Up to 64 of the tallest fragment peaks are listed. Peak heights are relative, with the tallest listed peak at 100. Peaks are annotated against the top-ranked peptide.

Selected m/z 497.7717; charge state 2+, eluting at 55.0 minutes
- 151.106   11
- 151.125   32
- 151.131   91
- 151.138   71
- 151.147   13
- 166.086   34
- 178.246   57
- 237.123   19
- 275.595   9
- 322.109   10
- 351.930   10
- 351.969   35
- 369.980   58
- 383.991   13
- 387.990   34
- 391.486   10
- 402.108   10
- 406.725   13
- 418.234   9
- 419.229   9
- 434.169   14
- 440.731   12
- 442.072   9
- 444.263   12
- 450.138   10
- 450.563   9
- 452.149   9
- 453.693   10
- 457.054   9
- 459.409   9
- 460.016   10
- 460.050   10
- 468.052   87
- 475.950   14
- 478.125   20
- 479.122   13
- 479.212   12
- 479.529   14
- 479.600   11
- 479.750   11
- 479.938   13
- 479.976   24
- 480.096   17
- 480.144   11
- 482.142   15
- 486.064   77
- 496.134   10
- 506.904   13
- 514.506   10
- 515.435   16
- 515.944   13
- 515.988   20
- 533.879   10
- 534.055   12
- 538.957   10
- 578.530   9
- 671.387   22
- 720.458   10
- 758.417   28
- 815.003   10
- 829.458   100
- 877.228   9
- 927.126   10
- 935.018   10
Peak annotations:
166.086 → y1
237.123 → y2
419.229 → y4-H2O
444.263 → b4
671.387 → b6
758.417 → b7
829.458 → b8
Best hit: KPAFNLSAF (confidence 95%)
Explained intensity: 17% | Protein: Nuclear pore complex protein Nup153 (NUP153, P49790) | Neutral mass: 993.529 Da | Residues the ladder does not order: K1-F4, N5-L6

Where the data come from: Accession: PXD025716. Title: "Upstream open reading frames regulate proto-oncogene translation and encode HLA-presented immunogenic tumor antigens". organism=Homo sapiens. The sample: material: CD34-enriched hematopoietic progenitor cells from mobilized blood; clinical group: benign (no hematological malignancy); extract: HLA class I peptides (W6/32 immunoaffinity); method: nano-LC-MS/MS, Orbitrap Fusion Lumos, CID, positive. No protease digestion was performed before the peptides were measured. These are CID spectra.